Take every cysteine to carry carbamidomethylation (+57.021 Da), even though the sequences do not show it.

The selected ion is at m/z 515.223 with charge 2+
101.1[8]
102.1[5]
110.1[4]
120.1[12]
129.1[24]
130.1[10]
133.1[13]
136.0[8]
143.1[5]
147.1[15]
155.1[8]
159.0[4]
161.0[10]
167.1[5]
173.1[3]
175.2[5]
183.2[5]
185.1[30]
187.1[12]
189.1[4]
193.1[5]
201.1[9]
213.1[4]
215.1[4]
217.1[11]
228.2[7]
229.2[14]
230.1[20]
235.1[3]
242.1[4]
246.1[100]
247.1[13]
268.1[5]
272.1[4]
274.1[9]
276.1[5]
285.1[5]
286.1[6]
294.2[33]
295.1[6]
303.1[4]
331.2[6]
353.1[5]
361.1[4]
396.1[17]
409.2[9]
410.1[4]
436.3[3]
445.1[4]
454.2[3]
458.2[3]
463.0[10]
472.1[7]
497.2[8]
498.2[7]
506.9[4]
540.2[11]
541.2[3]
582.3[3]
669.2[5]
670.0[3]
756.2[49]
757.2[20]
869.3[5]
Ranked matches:
1. CISEMDFK (confidence 0.99)
Elemental formula: C43H68N10O15S2; Share of listed intensity explained: 48%; Bond coverage: 6 of 7; Neutral mass: 1028.431 Da; Order not shown by the fragments: C1-I2
Peak labels: {"120.1": "imm(F)", "129.1": "y1-H2O+", "133.1": "a1+", "147.1": "y1+", "246.1": "a2+", "274.1": "b2+", "276.1": "y2-H2O+", "294.2": "y2+", "361.1": "b3+", "409.2": "y3+", "472.1": "b4-H2O+", "540.2": "y4+", "541.2": "y4+ iso1", "756.2": "y6+", "757.2": "y6+ iso1"}

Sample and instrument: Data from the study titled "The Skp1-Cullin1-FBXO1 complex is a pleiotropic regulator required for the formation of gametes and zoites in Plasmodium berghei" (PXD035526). The analysed material came from Plasmodium berghei anka. Sample conditions: strain: ANKA; extract: anti-HA co-immunoprecipitation. Low-resolution MS/MS; allow 0.5 m/z on fragment masses.